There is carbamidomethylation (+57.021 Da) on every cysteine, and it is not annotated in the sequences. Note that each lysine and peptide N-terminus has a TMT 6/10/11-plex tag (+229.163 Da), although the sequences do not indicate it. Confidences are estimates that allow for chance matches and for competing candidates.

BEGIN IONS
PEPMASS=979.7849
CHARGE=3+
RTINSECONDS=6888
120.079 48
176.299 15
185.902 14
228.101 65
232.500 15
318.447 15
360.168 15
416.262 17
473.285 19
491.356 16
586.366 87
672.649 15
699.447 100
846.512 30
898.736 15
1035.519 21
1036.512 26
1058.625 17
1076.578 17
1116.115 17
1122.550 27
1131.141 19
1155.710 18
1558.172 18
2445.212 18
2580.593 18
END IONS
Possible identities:
1. VSGILFNDEM[Oxidation]DDFSSPNFINQFR	probable
Mods: oxidation on M10; Share of listed intensity explained: 50%; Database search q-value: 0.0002; From protein: Glutathione hydrolase 1 proenzyme (Ggt1, Q60928); Protein positions: 411-433; Species: Mus musculus; Neutral mass: 2936.333 Da; Order not fixed by the main ion series: V1-S2, N7-S14, P16-R23
Annotation:
F immonium 120.08
b2+ 416.26
b3+ 473.29
b4+ 586.37
b5+ 699.45
b6+ 846.51
y8+ 1035.52
y9+ 1122.55

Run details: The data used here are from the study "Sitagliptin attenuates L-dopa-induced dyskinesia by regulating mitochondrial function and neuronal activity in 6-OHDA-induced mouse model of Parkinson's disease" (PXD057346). The sample is from Mus musculus. The sample: run type: fraction series; material: striatum; mixed conditions: vehicle + L-dopa and sitagliptin + L-dopa; fraction: fraction 07. Digestion: trypsin. Measured on Orbitrap Exploris 240 (HCD).